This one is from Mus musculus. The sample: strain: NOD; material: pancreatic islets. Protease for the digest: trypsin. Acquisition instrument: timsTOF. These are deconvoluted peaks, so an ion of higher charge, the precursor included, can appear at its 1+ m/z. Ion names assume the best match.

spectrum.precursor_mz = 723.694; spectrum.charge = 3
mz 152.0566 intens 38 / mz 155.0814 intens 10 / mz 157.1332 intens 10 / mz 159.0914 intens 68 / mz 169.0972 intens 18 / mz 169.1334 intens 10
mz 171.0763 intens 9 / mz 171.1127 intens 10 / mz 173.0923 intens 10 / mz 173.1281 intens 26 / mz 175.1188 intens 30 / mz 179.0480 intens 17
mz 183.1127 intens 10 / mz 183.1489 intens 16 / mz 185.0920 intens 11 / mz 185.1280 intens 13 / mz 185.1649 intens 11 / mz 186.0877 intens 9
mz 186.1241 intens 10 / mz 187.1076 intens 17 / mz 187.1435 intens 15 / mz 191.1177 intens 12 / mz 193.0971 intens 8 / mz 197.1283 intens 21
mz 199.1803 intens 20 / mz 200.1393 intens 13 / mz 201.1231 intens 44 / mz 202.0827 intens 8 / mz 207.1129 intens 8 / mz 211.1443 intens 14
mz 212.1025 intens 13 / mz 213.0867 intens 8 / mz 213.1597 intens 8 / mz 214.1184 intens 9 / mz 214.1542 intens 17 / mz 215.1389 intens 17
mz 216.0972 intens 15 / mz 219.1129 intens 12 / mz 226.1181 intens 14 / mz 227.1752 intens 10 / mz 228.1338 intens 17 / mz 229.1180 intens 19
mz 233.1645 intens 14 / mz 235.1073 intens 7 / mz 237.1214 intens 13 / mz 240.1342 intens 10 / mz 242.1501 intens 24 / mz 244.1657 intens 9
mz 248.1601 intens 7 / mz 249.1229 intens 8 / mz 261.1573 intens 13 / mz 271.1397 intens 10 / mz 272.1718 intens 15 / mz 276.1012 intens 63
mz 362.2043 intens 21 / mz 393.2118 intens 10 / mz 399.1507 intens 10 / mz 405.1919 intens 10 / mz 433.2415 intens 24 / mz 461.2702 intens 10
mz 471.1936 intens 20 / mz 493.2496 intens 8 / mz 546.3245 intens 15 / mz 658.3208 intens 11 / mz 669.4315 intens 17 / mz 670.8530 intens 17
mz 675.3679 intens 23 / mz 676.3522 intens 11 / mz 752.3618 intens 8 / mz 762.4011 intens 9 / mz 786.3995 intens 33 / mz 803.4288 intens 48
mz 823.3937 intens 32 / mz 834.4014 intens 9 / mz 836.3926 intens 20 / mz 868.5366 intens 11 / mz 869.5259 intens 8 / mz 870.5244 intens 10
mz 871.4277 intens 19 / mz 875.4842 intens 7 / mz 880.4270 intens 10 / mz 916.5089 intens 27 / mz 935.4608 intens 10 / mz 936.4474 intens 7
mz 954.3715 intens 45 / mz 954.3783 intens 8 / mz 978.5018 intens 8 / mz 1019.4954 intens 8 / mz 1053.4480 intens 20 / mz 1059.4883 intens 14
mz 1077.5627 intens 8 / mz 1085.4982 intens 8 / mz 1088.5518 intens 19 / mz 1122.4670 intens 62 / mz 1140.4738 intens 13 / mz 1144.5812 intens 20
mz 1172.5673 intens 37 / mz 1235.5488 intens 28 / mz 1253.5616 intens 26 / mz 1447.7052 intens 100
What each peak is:
y2 +TK: 248.1601
y3 +N: 362.2043
y4 +A: 433.2415
y5 +L: 546.3245
y6 +E: 675.3679
y7 +Q: 803.4288
y8 +I: 916.5089
b2 +VS: 187.1076
b8: 954.3783
b9 +V: 1053.4480
b10 +S: 1140.4738
b11 +L: 1253.5616
y3-NH3²⁺: 173.0923
y7-NH3: 786.3995
y7-H2O²⁺: 393.2118
b2-H2O: 169.0972
b10-H2O: 1122.4670
b11-H2O: 1235.5488
Peptide matches:
- VSVH(cam)DEDDVSLIQELANTK 0.40
- VSVHDE(cam)DDVSLIQELANTK 0.10
- something unlisted 0.50